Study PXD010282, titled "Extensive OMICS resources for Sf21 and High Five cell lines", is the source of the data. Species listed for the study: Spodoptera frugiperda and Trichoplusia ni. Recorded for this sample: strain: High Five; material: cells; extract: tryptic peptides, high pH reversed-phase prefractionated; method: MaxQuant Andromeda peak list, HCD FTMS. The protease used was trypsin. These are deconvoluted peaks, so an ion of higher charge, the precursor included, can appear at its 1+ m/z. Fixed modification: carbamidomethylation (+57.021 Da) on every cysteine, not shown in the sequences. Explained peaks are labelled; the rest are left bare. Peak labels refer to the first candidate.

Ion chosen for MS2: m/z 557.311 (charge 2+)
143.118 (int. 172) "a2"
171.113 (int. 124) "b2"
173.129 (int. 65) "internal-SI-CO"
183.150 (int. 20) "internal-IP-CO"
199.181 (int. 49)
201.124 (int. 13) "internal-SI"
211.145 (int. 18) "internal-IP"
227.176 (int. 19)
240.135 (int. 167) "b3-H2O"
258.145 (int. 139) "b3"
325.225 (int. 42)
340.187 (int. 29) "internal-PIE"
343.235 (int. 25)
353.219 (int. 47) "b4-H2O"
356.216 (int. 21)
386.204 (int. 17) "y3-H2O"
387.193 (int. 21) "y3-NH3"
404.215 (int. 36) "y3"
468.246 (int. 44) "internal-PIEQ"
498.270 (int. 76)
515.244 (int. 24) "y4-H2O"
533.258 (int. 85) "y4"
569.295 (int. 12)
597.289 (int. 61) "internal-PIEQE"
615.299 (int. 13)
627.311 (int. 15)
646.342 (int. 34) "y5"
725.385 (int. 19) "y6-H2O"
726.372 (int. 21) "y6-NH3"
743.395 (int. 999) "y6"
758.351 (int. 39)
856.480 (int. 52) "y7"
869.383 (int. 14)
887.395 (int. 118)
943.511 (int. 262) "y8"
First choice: AVSIPIEQEK
Confidence: 0.99
Modifications: none
Formula: C49H84N12O17
Theoretical neutral mass: 1112.6077 Da
Intensity explained: 85%
Cleavages seen: 6 of 9
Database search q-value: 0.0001
From protein: Polypeptide N-acetylgalactosaminyltransferase (LOC113507745, A0A7E5X012)
Protein positions: 127-136
Taxon: Trichoplusia ni